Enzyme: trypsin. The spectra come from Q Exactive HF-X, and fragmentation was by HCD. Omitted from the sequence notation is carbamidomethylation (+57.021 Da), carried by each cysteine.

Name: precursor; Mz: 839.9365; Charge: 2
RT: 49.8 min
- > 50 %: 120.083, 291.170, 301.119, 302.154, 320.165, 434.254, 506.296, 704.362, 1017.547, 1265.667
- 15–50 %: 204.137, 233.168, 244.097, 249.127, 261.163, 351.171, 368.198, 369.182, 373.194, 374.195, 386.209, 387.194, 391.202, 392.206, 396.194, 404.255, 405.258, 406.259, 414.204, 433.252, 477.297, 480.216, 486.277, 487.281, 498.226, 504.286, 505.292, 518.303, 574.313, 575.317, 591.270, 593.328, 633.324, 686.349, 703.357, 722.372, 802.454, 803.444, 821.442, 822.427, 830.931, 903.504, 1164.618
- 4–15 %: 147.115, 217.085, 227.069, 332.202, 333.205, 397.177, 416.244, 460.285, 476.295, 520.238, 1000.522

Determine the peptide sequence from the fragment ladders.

Charge 2+ and m/z 839.9365 put the neutral mass of the precursor at 1677.858 Da.

y series | from C-terminus | start H2O + H+ (19.018):
y1 147.115: +128.097 = K
y2 204.137: +57.022 = G
y3 291.170: +87.033 = S
y4 404.255: +113.085 = L/I
y5 518.303: +114.048 = N
y? 802.454: +284.151 = a gap that may be Q + R (this step gives no order)
y? 903.504: +101.050 = T
y? 1017.547: +114.043 = N
y? 1164.618: +147.071 = F
y? 1265.667: +101.049 = T
The gap from the last y ion to the whole peptide (MH+) is 413.20, which corresponds to residues left unassigned

b series, reading in from the N-terminus, initial value a proton (1.007):
b2 244.097: +243.090 = a gap that may be D + Q, or E + N, or G + W (this step gives no order)
b3 301.119: +57.022 = G
b4 414.204: +113.085 = L/I

Sequence with mass gaps: [243.090]GLTFNT[284.151]NLSGK. Read L as L or I.

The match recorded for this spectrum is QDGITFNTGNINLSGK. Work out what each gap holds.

QD accounts for the 243.090 gap (calc. 243.086).
GNI accounts for the 284.151 gap (calc. 284.148).
Its calculated mass is 1677.832 Da, and the precursor gives 1677.858.

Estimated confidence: 0.99
Fragment assignments:
120.083  imm. F
147.115  y1
204.137  y2
227.069  b2-17
244.097  b2
291.170  y3
301.119  b3
386.209  a4
387.194  int. DGIT
396.194  b4-18
397.177  b4-17
404.255  y4
414.204  b4
498.226  b5-17
518.303  y5
802.454  y8
830.931  precursor-18^2
903.504  y9
1000.522  y10-17
1017.547  y10
1164.618  y11
1265.667  y12